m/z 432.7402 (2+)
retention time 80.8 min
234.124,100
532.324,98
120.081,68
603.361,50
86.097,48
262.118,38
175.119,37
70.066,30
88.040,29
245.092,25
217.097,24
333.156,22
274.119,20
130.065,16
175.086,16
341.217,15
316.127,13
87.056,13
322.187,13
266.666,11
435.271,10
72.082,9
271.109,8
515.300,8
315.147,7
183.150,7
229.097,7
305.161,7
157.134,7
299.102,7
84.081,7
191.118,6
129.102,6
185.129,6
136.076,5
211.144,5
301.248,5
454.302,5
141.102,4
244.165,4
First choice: NFAPLFR (confidence 99%)
Molecular formula: C42H61N11O9; Error: +0.5 ppm; Matched intensity: 75%; Backbone bonds with an ion: 5 of 6; Observed mass: 863.466 Da; Order not shown by the fragments: N1-F2
Assignments:
234.124,100 "a2"
532.324,98 "y4"
120.081,68 "imm. F"
603.361,50 "y5"
86.097,48 "imm. L/I"
262.118,38 "b2"
175.119,37 "y1"
70.066,30 "imm. P"
88.040,29 "?"
245.092,25 "b2-NH3"
217.097,24 "?"
333.156,22 "b3"
274.119,20 "?"
130.065,16 "?"
175.086,16 "?"
341.217,15 "?"
316.127,13 "b3-NH3"
87.056,13 "a1"
322.187,13 "y2"
266.666,11 "y4 2+"
435.271,10 "y3"
72.082,9 "?"
271.109,8 "?"
515.300,8 "y4-NH3"
315.147,7 "b3-H2O"
183.150,7 "int. PL-CO"
229.097,7 "?"
305.161,7 "a3"
157.134,7 "?"
299.102,7 "?"
84.081,7 "?"
191.118,6 "?"
129.102,6 "?"
185.129,6 "?"
136.076,5 "?"
211.144,5 "int. PL"
301.248,5 "?"
454.302,5 "?"
141.102,4 "?"
244.165,4 "?"

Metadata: The study isolates and characterises a virophage (PgVV-14T) that co-infects the alga Phaeocystis globosa together with the giant virus PgV-14T. Proteomics was done on purified viral particles, a virophage-only lysate, and infected versus control cells at early, middle and late infection (4, 6 and 8 h). Experimental condition: method: Q Exactive HF. The proteins were cleaved with trypsin. Fragmentation = HCD.